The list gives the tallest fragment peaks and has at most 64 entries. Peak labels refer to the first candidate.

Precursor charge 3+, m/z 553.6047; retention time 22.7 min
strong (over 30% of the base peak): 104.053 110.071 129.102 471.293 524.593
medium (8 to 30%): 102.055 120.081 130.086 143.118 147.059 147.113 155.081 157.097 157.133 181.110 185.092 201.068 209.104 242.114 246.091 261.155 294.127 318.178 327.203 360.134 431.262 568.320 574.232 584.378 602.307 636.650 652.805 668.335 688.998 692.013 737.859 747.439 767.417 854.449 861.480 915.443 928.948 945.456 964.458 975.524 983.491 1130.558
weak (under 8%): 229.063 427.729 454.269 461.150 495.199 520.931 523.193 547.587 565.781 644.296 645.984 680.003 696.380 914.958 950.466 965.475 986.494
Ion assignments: 147.11 is y(1)+, 318.18 is y(3)+, 431.26 is y(4)+, 568.32 is y(5)+, 696.38 is y(6)+, 767.42 is y(7)+, 854.45 is y(8)+, 427.73 is y(8)++, 983.49 is y(9)+, 1130.56 is y(10)+, 565.78 is y(10)++, 652.81 is y(11)++, 737.86 is y(13)++, 524.59 is y(14)+++, 185.09 is b(2)+, 242.11 is b(3)+, 129.10 is y(1)-H2O+, 130.09 is y(1)-NH3+, 965.48 is y(9)-H2O+, 644.30 is y(11)-NH3++, 157.10 is a(2)+, 102.06 is imm(E), 110.07 is imm(H), 120.08 is imm(F)
Sequence: SPGIC(pam)FESAQHLNGK (90%)
Modifications: propionamide on C5; Formula: C71H111N21O23S; Theoretical neutral mass: 1657.7882 Da; Precursor error: +2.4 ppm; Explained intensity: 44%; Cleavages seen: 13 of 14; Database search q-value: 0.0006; Source protein: DNA-directed RNA polymerase subunit beta (rpoB, B2UQY2); Organism: Akkermansia muciniphila; Neutral mass: 1657.792 Da

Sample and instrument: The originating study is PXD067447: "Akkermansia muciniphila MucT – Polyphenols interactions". Source organism: Akkermansia muciniphila ATCC BAA-835. Sample conditions: strain: MucT (ATCC BAA-835); material: cells; medium: basal medium; treatment: vehicle control; time: 12 h. For digestion, trypsin was used. Acquisition details: instrument Orbitrap Exploris 480, fragmentation HCD.